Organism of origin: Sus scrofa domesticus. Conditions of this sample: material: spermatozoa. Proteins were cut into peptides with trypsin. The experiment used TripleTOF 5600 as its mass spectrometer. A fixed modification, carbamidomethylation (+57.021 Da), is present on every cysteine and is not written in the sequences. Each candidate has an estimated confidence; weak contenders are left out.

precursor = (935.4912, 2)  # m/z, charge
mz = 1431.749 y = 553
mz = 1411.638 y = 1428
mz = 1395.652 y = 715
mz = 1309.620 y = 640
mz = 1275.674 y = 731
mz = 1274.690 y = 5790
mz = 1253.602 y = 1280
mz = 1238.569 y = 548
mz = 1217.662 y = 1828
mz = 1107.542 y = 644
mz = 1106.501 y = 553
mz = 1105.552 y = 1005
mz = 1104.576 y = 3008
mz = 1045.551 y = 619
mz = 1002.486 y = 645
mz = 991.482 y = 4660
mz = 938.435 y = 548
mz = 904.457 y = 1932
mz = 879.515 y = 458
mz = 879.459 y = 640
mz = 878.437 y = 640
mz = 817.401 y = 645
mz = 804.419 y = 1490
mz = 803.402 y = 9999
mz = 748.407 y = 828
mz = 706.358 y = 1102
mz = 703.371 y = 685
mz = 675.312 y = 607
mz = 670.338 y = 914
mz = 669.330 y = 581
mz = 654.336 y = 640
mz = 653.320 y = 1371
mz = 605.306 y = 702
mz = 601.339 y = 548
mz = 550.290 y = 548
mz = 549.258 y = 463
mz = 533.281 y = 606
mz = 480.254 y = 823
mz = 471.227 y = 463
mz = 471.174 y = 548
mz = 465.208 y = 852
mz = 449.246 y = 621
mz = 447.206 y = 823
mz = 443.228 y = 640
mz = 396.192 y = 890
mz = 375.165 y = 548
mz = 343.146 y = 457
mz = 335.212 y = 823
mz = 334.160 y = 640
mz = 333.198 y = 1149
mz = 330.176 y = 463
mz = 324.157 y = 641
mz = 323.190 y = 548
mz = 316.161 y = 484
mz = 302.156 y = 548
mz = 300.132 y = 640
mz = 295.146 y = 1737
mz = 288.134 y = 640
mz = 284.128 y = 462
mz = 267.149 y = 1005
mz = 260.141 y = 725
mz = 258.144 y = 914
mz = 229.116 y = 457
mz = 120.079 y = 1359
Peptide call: FFTSLGLLSTPPEFWK [99%]
PTMs: none | Chemical formula: C93H132N18O23 | Theoretical neutral mass: 1868.9713 Da | Matched intensity: 59% | Cleavages seen: 11 of 15 | Precursor neutral mass: 1868.968 Da | Order not shown by the fragments: S4-L5, P12-E13, W15-K16
Annotation: F immonium at 120.079; int SLG at 258.144; a2 at 267.149; b2 at 295.146; y2-NH3 at 316.161; int PPE at 324.157; y2 at 333.198; b3 at 396.192; b4-H2O at 465.208; int PPEF at 471.227; y3 at 480.254; b6 at 653.320; y5 at 706.358; b7-H2O at 748.407; y6 at 803.402; b8 at 879.515; y7 at 904.457; y8 at 991.482; y9 at 1104.576; y10 at 1217.662; y11 at 1274.690